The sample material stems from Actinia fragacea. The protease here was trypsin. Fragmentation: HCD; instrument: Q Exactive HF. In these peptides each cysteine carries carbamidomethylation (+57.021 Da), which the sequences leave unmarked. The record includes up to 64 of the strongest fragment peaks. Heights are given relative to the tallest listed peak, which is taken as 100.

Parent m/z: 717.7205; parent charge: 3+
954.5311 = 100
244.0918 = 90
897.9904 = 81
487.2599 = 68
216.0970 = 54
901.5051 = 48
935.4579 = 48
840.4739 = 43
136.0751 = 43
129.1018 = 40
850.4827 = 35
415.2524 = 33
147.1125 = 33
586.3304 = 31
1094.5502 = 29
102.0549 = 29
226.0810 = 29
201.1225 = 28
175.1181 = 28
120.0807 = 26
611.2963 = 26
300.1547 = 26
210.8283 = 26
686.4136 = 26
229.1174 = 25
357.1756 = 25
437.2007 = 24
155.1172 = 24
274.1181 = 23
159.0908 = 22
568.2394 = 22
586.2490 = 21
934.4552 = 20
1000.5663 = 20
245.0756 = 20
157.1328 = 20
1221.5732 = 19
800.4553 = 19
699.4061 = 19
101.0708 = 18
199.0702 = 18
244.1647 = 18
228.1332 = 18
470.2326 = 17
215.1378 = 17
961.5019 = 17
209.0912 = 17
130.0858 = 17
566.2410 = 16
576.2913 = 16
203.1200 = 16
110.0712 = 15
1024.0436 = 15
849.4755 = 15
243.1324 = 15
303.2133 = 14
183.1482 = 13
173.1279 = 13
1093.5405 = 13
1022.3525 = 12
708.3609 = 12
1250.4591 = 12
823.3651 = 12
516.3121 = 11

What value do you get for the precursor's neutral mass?
It comes to 2150.140 Da, via (m/z − 1.00728) × 3.

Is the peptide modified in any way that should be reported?
The answer is no.

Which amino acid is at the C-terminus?
R = arginine.

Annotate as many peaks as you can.
175.1181 y1 +R | 487.2599 y4 +PTN | 586.3304 y5 +V | 699.4061 y6 +I | 800.4553 y7 +T | 901.5051 y8 +T | 1000.5663 y9 +V | 840.4739 y15^2 | 897.9904 y16^2 +D | 954.5311 y17^2 +L | 244.0918 b2 +NE | 357.1756 b3 +L | 576.2913 b10^2 | 470.2326 y4-NH3 | 226.0810 b2-H2O | 216.0970 a2 | 173.1279 VT-CO internal | 201.1225 VT internal | 215.1378 TI internal | 229.1174 LD internal | 243.1324 EL internal | 300.1547 LDA internal | 415.2524 IVTT internal | 101.0708 imm Q | 102.0549 imm E

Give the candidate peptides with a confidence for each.
NELDANRPQIVTTIVPTNR
ID confidence: secure, 99%

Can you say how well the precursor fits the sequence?
The mass error is -2.2 ppm, as the calculated m/z is 717.7221.

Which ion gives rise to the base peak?
At m/z 954.5311 the ion is y17^2, which denotes the last 17 residues (LDANRPQIVTTIVPTNR), charge 2+.